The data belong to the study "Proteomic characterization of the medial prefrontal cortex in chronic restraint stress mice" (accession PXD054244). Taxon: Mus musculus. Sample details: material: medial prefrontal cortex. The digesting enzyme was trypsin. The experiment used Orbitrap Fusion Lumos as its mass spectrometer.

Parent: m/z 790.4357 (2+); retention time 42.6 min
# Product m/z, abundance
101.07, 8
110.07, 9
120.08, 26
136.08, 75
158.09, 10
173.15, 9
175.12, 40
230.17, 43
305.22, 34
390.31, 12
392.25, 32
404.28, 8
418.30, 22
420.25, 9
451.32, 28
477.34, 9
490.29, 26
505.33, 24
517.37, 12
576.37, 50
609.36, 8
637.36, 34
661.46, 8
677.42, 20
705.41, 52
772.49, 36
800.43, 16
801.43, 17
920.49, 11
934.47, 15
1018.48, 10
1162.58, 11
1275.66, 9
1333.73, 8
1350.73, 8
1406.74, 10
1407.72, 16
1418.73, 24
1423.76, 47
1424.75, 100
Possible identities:
1) [TMTpro]-LVENC[Carbamidomethyl]VC[Carbamidomethyl]LLR (confidence 90%)
Modified residues: a TMTpro tag on the N-terminus, carbamidomethylation on C5 and carbamidomethylation on C7 | Monoisotopic mass: 1578.8547 Da | Mass error: +1.4 ppm | Explained intensity: 19% | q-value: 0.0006 | Neutral mass: 1578.857 Da
Annotation: 175.12: y1 | 305.22: tag ion | 418.30: b1 | 934.47: y7 | 390.31: a1 | 517.37: b2 | 920.49: b5 | 1162.58: y9 | 158.09: y1-NH3 | 1275.66: b8-NH3